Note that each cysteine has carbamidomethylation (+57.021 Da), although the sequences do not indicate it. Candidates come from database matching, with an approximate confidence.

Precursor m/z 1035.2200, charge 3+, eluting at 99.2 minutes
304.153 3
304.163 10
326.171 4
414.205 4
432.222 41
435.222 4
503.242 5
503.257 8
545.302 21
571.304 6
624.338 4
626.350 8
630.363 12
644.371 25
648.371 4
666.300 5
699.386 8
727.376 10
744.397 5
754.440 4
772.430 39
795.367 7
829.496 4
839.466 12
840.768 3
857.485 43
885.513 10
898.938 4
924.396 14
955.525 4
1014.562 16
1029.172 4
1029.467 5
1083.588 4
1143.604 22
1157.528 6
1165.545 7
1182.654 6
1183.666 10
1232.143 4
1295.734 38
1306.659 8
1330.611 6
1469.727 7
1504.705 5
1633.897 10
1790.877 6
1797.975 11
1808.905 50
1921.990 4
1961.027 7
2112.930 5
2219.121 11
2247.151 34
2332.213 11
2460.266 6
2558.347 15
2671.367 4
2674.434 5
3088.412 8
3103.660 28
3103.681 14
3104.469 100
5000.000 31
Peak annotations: 304.163 [y2], 432.222 [y3], 545.302 [y4], 1808.905 [y14], 1921.990 [y15], 2247.151 [y18], 630.363 [b6], 744.397 [b7], 857.485 [b8], 1083.588 [b10], 1182.654 [b11], 1295.734 [b12], 414.205 [y3-H2O], 1790.877 [y14-H2O], 727.376 [b7-NH3], 839.466 [b8-H2O], 829.496 [a8], 326.171 [int PEV]
Best candidate: IGQAFINLPEVIPVEYYEELQILQER
Conf.: highly likely, 90%
PTMs: none
Molecular formula: C144H223N33O43
Bonds covered: 9 of 25
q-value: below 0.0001
Observed mass: 3102.638 Da

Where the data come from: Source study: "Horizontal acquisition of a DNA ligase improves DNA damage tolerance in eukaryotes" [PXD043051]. Sample from Adineta vaga. Recorded for this sample: material: whole animal soluble protein extract. The peptides come from proteins digested with trypsin. Run on timsTOF Pro.